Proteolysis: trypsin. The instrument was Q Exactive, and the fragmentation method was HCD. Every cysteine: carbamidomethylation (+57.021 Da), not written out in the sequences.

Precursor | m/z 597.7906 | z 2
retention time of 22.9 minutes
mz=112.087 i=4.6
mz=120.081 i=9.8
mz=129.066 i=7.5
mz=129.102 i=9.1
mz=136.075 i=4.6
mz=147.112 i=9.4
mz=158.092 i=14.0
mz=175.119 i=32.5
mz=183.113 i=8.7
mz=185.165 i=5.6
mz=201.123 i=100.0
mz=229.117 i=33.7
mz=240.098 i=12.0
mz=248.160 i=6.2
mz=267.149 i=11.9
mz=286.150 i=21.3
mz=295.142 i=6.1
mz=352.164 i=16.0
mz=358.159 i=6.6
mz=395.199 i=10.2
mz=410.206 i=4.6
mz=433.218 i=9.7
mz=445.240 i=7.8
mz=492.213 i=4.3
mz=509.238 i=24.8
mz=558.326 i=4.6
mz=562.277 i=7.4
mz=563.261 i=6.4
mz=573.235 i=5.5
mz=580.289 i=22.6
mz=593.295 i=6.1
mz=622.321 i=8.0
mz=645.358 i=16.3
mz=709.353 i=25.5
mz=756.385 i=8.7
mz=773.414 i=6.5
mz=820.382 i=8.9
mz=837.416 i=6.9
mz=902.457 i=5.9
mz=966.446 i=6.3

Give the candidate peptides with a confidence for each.
DLEQSINM[Oxidation]TK, 99%

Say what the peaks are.
147.112 [y1+], 248.160 [y2+], 395.199 [y3+], 509.238 [y4+], 622.321 [y5+], 709.353 [y6+], 837.416 [y7+], 966.446 [y8+], 229.117 [b2+], 358.159 [b3+], 129.102 [y1-H2O+], 445.240 [y4-CH4SO+], 492.213 [y4-NH3+], 558.326 [y5-CH4SO+], 645.358 [y6-CH4SO+], 773.414 [y7-CH4SO+], 820.382 [y7-NH3+], 410.206 [y7-H2O++], 902.457 [y8-CH4SO+], 201.123 [a2+]

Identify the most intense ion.
At m/z 201.123 the ion is a2+, which denotes the first 2 residues (DL), charge 1+, minus CO.

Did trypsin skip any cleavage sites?
None were missed.